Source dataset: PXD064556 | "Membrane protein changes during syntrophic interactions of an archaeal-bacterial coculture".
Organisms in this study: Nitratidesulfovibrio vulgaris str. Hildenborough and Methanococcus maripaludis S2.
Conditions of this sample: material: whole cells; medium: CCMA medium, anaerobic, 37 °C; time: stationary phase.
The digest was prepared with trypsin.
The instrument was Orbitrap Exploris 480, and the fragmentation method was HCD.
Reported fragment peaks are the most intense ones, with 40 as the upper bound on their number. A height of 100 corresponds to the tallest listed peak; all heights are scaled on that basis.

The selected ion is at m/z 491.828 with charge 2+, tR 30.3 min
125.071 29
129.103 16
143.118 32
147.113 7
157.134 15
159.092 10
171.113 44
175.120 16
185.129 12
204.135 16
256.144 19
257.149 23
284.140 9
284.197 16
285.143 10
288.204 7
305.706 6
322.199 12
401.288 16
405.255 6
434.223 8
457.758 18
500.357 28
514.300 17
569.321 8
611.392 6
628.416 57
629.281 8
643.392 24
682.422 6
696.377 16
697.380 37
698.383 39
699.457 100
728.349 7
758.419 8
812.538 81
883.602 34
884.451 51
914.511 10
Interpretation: VALAQVLIR (high, 99%)
Mods: none | Molecular formula: C45H83N13O11 | Monoisotopic mass: 981.6335 Da | Cleavages seen: 7 of 8 | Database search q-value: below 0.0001 | From protein: Methyl coenzyme M reductase, component A2 (atwA, Q6LZK7) | Location: 437-445 | Measured neutral mass: 981.641 Da | Stretches of unproven order: V1-A2
Ion assignments:
ion	m/z
a2	143.12
int(AL-CO)	157.13
b2	171.11
y1	175.12
int(AL)	185.13
b3	284.20
y2	288.20
y3	401.29
y4	500.36
y5-NH3	611.39
y5	628.42
y6-NH3	682.42
y6	699.46
y7	812.54
Likely interfering peptide: VGDEVEVVILGVDPDKKR (4+), giving b6 629.28, y5 643.39, b7 728.35, y6 758.42, y8 914.51